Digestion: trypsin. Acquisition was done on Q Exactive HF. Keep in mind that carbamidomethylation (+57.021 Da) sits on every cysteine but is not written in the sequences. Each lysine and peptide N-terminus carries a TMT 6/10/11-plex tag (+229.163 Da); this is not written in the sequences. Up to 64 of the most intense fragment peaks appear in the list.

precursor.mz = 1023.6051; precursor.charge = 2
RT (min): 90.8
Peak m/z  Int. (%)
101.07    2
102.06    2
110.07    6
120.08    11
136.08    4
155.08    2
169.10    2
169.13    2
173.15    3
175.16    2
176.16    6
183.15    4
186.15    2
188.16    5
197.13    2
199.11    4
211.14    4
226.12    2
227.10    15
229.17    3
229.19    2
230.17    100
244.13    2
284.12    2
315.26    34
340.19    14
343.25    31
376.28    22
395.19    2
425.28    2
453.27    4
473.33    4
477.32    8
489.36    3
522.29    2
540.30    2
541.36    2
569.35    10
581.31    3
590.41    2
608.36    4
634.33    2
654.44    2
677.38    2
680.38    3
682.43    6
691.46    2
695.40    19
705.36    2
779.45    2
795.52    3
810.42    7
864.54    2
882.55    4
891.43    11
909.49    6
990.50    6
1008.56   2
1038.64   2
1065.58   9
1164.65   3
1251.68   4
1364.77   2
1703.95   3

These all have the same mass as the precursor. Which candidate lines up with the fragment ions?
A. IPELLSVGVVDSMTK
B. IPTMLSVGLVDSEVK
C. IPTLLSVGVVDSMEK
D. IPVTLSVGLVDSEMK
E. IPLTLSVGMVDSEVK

The answer is A. Tally of matched b and y ions: 18 for A, 4 for B, 5 for C, 3 for D and 4 for E.

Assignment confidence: high, 99%
Annotation: whole tag (230.17) | a1 (315.26) | b1 (343.25) | y1 (376.28) | y4 (695.40) | int PE (227.10) | int PEL (340.19) | b3 (569.35) | y8 (1065.58) | y2 (477.32) | y5 (810.42) | y6 (909.49) | b4 (682.43) | y10 (1251.68) | int PE-CO (199.11) | b6 (882.55) | y3 (608.36) | int PELL (453.27) | b5 (795.52) | y14 (1703.95) | y9 (1164.65) | b8 (1038.64) | a3 (541.36) | int SVG-H2O (226.12) | a4 (654.44) | y4-H2O (677.38) | int SVG (244.13) | y11 (1364.77) | b6-H2O (864.54) | immonium E (102.06) | int PELLS (540.30) | y7 (1008.56)